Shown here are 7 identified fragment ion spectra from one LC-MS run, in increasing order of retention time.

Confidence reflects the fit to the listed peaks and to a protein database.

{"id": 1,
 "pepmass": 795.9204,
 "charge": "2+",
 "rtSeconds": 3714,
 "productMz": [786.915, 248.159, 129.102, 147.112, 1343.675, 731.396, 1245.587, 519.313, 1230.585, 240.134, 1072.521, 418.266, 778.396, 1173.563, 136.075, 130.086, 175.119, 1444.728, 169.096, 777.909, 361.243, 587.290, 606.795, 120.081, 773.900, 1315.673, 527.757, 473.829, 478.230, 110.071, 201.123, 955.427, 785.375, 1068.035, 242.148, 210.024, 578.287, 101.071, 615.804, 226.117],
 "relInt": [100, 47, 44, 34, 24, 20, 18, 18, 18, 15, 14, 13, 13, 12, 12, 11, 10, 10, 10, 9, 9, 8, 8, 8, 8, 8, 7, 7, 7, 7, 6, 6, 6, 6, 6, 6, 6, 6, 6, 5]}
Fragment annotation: y1 (147.112); y2 (248.159); y3 (361.243); y4 (418.266); y5 (519.313); y14^2+ (731.396); b7 (785.375); b10 (1072.521); b11 (1173.563); b11^2+ (587.290); b12 (1230.585); b12^2+ (615.804); b13 (1343.675); b14 (1444.728); y1-H2O (129.102); y1-NH3 (130.086); b9-H2O^2+ (478.230); b10-H2O^2+ (527.757); b11-H2O^2+ (578.287); b12-H2O^2+ (606.795); a13 (1315.673); precursor-H2O^2+ (786.915); int TV (201.123)
Peptide matches:
1. ERGEELASTVTGLTK (0.99)
Precursor mass error: +0.1 ppm
Share of listed intensity explained: 74%
Bond coverage: 7 of 14
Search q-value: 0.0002
Precursor neutral mass: 1589.826 Da

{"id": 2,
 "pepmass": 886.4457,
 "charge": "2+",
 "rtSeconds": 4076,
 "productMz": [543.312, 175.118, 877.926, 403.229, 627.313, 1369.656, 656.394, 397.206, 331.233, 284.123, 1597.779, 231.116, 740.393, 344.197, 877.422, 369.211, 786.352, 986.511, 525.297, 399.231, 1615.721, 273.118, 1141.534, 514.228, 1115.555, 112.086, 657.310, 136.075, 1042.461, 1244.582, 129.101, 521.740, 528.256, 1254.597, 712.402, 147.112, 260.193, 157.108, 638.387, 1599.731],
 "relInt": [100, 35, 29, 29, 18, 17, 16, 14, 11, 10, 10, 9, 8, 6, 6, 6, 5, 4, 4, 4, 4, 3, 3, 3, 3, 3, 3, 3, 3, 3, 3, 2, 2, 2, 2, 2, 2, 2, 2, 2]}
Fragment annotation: y1 (175.118); y3 (403.229); y8 (986.511); y9 (1115.555); y10 (1244.582); b3 (399.231); b5 (657.310); b6 (786.352); b8 (1042.461); b8^2+ (521.740); b9 (1141.534); b10 (1254.597); b11 (1369.656); b13 (1597.779); y1-H2O (157.108); y2-NH3 (273.118); y6-H2O (712.402); precursor-H2O^2+ (877.422); precursor-NH3^2+ (877.926); imm. R-NH3 (112.086)
Peptide matches:
1. RLEEEEQQVLDLDR (0.99)
Precursor mass error: +1.2 ppm
Share of listed intensity explained: 43%
Bond coverage: 9 of 13
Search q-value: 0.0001
Precursor neutral mass: 1770.877 Da

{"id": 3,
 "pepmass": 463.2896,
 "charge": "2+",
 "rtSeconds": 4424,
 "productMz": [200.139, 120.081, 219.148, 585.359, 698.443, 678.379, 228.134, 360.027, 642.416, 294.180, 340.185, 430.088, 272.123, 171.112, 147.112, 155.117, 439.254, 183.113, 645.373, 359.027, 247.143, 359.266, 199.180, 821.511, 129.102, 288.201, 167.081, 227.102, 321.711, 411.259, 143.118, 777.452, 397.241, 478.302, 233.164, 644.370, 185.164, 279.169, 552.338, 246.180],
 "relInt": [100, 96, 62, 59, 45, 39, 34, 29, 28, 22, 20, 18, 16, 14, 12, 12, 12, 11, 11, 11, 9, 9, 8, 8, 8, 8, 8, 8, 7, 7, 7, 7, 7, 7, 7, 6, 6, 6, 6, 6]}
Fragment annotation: y1 (147.112); y2 (246.180); y3 (359.266); y5 (585.359); y6 (698.443); b2 (228.134); y1-H2O (129.102); a2 (200.139); int IPE (340.185); int PELV (439.254)
Peptide matches:
1. NIIPELVK (0.99)
Precursor mass error: +0.2 ppm
Share of listed intensity explained: 38%
Bond coverage: 5 of 7
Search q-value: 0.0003
Precursor neutral mass: 924.565 Da

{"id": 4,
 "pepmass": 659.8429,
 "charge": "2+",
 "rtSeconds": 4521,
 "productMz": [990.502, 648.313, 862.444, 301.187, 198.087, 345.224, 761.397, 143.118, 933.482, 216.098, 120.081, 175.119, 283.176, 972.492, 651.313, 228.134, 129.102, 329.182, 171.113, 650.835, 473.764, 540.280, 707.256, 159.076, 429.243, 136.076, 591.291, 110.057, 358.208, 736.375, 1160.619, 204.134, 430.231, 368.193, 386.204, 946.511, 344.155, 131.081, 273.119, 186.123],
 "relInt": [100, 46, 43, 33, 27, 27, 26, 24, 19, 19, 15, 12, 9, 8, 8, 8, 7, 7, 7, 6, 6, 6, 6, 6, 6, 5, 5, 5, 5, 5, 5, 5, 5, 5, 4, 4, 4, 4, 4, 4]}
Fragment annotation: y1 (175.119); y3 (345.224); y5 (591.291); y6 (648.313); y7 (761.397); y8 (862.444); y9 (933.482); y10 (990.502); y12 (1160.619); b2 (159.076); b3 (216.098); b4 (329.182); b5 (386.204); y10-H2O (972.492); b3-H2O (198.087); b5-H2O (368.193); b7-H2O (540.280); a2 (131.081); a4 (301.187); a5 (358.208); precursor-H2O^2+ (650.835); int GI-CO (143.118); int GI (171.113); int GIG (228.134)
Peptide matches:
1. ASGIGATLGMDGLR (0.99)
Precursor mass error: +0.1 ppm
Share of listed intensity explained: 82%
Bond coverage: 10 of 13
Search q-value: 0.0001
Precursor neutral mass: 1317.671 Da

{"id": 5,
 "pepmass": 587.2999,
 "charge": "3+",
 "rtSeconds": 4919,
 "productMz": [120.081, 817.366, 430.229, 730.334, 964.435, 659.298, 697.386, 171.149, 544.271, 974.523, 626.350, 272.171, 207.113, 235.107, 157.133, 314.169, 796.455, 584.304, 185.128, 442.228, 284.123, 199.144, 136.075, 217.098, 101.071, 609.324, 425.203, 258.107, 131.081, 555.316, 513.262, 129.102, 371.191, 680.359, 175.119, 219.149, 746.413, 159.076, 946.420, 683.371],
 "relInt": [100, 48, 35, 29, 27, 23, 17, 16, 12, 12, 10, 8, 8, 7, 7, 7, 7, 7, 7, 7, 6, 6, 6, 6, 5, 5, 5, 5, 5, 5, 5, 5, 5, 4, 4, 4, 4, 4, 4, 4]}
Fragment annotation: y4 (430.229); y5 (544.271); y6 (659.298); y7 (730.334); y8 (817.366); y9 (964.435); b2 (185.128); b4 (442.228); b5 (555.316); b6 (626.350); b7 (697.386); b8 (796.455); y1-H2O (129.102); y9-H2O (946.420); b4-NH3 (425.203); b6-NH3 (609.324); b7-NH3 (680.359); a2 (157.133); int SA-CO (131.081); int SA (159.076); int FS-CO (207.113); int FS-H2O (217.098); int FS (235.107); int QE (258.107); int PGE (284.123); int ELA (314.169); int QEL (371.191); imm. Q (101.071); imm. F (120.081)
Peptide matches:
1. LAQELAAVFSADNPGEK (0.99)
Precursor mass error: -0.5 ppm
Share of listed intensity explained: 84%
Bond coverage: 11 of 16
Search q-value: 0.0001
Precursor neutral mass: 1758.878 Da

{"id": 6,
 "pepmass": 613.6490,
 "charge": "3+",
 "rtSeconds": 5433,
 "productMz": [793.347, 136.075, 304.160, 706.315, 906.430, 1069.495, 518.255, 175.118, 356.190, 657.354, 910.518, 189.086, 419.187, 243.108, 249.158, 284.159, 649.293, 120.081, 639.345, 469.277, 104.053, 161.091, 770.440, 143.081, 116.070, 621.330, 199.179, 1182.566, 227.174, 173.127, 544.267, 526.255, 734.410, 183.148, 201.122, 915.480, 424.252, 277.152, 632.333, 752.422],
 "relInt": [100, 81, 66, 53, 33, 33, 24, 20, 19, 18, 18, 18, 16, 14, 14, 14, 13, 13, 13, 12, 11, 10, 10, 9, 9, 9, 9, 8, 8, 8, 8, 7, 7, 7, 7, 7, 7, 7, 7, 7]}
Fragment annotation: y1 (175.118); y2 (304.160); y3 (419.187); y4 (518.255); y5 (649.293); y6 (706.315); y7 (793.347); y8 (906.430); y9 (1069.495); y10 (1182.566); b2 (189.086); b6 (544.267); b7 (657.354); b8 (770.440); b3-H2O (284.159); b6-H2O (526.255); b7-H2O (639.345); b8-H2O (752.422); a2 (161.091); int LS-CO (173.127); int IL-CO (199.179); int LS (201.122); int IL (227.174); int GGQ (243.108); int LY-CO (249.158); int LY (277.152); int IGGQ (356.190); imm. M (104.053); imm. Y (136.075)
Peptide matches:
1. STIGGQILYLSGMVDER (0.99)
Precursor mass error: +0.4 ppm
Share of listed intensity explained: 86%
Bond coverage: 12 of 16
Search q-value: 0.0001
Precursor neutral mass: 1837.925 Da

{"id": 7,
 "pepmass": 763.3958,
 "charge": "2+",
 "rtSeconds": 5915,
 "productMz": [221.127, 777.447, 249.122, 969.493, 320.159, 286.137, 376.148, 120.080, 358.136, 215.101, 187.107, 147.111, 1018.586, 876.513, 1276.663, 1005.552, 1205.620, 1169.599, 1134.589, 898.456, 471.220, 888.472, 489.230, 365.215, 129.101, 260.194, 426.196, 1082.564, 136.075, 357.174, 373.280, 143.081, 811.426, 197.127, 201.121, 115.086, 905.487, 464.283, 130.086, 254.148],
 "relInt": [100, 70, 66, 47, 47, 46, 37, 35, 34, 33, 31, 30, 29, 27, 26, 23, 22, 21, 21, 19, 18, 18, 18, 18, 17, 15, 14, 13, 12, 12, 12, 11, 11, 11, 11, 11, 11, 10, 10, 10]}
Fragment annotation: y1 (147.111); y3 (365.215); y4 (464.283); y7 (811.426); y8 (898.456); y9 (969.493); y11 (1169.599); b2 (215.101); b3 (286.137); b4 (357.174); y1-H2O (129.101); y1-NH3 (130.086); y2-NH3 (201.121); b5-H2O (426.196); a2 (187.107); imm. F (120.080)
Peptide matches:
1. DVAASIASFAEVFAK (0.99)
Precursor mass error: -3.5 ppm
Share of listed intensity explained: 36%
Bond coverage: 9 of 14
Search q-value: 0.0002
Precursor neutral mass: 1524.777 Da
Likely co-fragmented peptide: TFAAEEVSSMVLIK, 2+, precursor 762.91. Ions: b2 (249.122); y2 (260.194); b3 (320.159); y3 (373.280); y7 (777.447); y8 (876.513); y9 (1005.552); y10 (1134.589); y12 (1276.663)

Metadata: The sample originates from Marchantia polymorpha. Thalli with rhizoids ground, urea/DTT extraction, chloroform-methanol precipitation, trypsin digest; pooled library SCX StageTip fractionation; EASY-nLC 1200 C18 nanoLC, Q Exactive Plus, data-dependent Top15 HCD. The sample: run type: fraction series; material: thallus with rhizoids; pooled conditions: Tak-1, Tak-2, Mpfer-1, Mpmri-1; extract: strong cation exchange fractionation; fraction: SCX fraction 7. The peptides come from proteins digested with trypsin. Fragmentation: HCD; instrument: Q Exactive Plus.